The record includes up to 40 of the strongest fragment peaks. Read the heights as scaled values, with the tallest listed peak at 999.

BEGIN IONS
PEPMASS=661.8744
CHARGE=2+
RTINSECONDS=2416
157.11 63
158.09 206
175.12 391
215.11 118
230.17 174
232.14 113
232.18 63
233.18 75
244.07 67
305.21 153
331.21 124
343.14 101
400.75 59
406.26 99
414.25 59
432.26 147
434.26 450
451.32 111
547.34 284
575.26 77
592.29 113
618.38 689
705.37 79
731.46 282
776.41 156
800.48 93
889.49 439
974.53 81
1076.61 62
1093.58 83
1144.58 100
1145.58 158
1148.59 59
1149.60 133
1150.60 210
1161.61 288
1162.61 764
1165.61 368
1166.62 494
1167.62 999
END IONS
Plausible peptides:
* [+304.2071]-ELAIC[+57.0215]TVGR (prob. 99%)
Mods: a TMTpro tag on the N-terminus and carbamidomethylation on C5 | Precursor mass error: -0.5 ppm | Matched intensity: 48% | Species: Rattus norvegicus
Fragment ions:
m/z 157.11: y1-H2O
m/z 158.09: y1-NH3
m/z 175.12: y1
m/z 215.11: y2-NH3
m/z 232.14: y2
m/z 305.21: tag ion
m/z 331.21: y3
m/z 406.26: a1
m/z 414.25: y4-H2O
m/z 432.26: y4
m/z 434.26: b1
m/z 547.34: b2
m/z 575.26: y5-NH3
m/z 592.29: y5
m/z 618.38: b3
m/z 705.37: y6
m/z 731.46: b4
m/z 776.41: y7
m/z 889.49: y8
m/z 974.53: b6-H2O

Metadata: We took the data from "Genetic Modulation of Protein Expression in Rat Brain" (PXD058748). This one is from Rattus norvegicus. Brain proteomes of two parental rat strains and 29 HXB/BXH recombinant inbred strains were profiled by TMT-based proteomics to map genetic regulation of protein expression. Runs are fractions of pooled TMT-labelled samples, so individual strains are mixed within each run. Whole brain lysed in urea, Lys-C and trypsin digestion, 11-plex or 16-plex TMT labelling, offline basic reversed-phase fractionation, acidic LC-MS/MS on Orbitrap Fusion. Sample conditions: material: whole brain. The protease used was trypsin. The peptide ions were fragmented by HCD; the mass spectrometer was Orbitrap Fusion.